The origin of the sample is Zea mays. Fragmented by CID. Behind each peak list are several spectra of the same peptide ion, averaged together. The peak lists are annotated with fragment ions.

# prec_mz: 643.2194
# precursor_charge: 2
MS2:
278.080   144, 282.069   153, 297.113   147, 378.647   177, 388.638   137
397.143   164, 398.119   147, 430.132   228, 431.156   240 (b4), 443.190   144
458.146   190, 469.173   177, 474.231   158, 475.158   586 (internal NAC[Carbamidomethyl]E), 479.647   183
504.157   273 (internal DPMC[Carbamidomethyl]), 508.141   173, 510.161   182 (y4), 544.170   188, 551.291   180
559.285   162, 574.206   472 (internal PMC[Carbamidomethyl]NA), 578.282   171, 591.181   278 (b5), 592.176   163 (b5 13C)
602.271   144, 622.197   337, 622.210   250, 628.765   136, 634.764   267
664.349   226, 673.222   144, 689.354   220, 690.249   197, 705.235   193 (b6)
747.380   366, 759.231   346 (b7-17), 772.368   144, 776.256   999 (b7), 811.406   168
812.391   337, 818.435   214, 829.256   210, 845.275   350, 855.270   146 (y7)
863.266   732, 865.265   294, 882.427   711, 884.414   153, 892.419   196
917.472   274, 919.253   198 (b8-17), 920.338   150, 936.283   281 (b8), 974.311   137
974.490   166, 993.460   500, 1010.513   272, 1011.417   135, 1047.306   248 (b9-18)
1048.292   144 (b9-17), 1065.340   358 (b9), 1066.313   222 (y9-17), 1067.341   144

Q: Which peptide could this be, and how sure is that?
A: SDPMC[Carbamidomethyl]NAC[Carbamidomethyl]EMA (0.99)

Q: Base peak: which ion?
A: The peak at m/z 776.256 comes from b7, that is, the first 7 residues (SDPMCNA), charge 1+.

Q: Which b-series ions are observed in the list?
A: b4, b5, b6, b7, b8 and b9.

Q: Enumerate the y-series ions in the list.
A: y4 and y7.

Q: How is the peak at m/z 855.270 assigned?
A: m/z 855.270 corresponds to y7, i.e. the last 7 residues (CNACEMA), charge 1+.